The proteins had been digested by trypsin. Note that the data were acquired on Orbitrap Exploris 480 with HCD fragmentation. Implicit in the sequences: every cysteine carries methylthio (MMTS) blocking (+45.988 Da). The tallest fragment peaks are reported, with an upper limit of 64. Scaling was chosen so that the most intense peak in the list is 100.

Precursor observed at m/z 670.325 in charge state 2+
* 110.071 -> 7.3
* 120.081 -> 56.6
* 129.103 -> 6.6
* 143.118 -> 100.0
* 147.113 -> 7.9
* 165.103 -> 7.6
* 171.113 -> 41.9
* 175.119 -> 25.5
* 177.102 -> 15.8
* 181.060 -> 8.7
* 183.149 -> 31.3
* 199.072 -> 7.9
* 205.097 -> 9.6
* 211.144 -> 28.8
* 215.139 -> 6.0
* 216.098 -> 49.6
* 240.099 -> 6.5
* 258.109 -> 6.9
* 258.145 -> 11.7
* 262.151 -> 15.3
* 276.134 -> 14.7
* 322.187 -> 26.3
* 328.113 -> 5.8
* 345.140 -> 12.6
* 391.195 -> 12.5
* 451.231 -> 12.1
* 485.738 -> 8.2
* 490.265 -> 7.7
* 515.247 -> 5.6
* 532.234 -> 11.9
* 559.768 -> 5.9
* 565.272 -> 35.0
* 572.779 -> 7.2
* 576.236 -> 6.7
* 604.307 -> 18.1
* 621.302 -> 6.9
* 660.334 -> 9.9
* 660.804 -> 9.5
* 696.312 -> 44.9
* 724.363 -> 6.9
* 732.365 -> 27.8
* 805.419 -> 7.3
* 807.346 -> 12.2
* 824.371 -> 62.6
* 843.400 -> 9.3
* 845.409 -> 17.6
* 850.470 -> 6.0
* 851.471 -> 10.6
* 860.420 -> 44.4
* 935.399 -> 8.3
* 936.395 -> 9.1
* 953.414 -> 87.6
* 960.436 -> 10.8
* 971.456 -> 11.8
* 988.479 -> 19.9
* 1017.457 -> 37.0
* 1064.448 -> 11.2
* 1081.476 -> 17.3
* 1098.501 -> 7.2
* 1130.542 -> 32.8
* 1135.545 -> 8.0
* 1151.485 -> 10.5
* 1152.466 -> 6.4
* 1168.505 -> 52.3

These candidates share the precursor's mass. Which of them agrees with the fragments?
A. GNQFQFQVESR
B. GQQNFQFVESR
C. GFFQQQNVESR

C, namely GFFQQQNVESR.

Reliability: 0.99
Labelled peaks: 120.081 Imm-F, 860.420 y7, 732.365 y6, 175.119 y1, 988.479 y8, 604.307 y5, 177.102 a2, 262.151 y2, 391.195 y3, 971.456 y8-NH3, 205.097 b2, 843.400 y7-NH3, 485.738 y8-H2O^2, 1135.545 y9, 490.265 y4, 559.768 y9-NH3^2
Likely also present: GISQEQMNEFR (2+), giving 171.113 b2, 258.145 b3, 322.187 y2, 451.231 y3, 515.247 b5, 565.272 y4, 696.312 y5, 824.371 y6, 953.414 y7, 1081.476 y8, 1168.505 y9